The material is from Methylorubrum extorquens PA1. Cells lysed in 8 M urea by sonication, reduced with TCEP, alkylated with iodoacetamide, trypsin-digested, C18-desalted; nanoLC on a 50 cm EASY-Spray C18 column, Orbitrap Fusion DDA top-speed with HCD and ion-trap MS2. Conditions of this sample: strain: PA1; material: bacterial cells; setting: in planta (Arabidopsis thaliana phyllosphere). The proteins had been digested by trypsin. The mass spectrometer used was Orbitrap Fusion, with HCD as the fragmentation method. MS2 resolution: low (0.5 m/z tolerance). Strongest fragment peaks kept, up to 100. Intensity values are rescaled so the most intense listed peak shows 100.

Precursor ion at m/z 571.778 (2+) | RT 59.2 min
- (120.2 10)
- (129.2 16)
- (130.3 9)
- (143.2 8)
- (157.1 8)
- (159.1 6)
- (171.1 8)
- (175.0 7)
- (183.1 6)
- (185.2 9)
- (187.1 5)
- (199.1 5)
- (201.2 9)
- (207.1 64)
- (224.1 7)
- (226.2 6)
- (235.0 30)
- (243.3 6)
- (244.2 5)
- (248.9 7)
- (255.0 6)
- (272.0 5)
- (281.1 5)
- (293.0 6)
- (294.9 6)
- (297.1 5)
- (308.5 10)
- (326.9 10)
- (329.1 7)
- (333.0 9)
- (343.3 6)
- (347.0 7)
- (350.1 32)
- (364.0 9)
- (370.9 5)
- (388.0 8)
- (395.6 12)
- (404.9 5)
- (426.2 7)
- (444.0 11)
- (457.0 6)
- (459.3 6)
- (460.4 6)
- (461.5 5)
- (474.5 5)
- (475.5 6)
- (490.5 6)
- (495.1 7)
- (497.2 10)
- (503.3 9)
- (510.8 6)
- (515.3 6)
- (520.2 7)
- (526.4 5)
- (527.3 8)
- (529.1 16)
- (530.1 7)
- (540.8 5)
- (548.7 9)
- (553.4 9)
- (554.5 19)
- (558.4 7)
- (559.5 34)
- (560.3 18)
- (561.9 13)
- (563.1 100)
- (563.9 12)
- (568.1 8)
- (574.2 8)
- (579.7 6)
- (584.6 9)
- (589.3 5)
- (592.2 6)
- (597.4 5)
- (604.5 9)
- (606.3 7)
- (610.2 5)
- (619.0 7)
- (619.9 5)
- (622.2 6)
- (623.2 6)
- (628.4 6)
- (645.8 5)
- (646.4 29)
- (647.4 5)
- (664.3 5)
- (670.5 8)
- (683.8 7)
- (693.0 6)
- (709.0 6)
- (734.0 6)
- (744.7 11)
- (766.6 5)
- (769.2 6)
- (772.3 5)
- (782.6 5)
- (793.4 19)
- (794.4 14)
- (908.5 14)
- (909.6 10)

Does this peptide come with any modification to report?
No, there is none to report.

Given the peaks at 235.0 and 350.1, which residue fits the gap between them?
Peak-to-peak difference 115.1; matches aspartate (D), residue mass 115.0.

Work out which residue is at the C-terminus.
Arginine (R)

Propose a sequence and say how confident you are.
{"SFDFSPSSIR": "very high, 99%"}

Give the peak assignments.
120.2	imm. F
157.1	y1-H2O
175.0	y1
207.1	a2
235.0	b2
350.1	b3
497.2	b4
559.5	y5
563.1	prec-H2O++
628.4	y6-H2O
646.4	y6
647.4	y6 13C
793.4	y7
908.5	y8
909.6	y8 13C

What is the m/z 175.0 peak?
Ion: y1. m/z: 175.0. Corresponds to the last residue (R), charge 1+.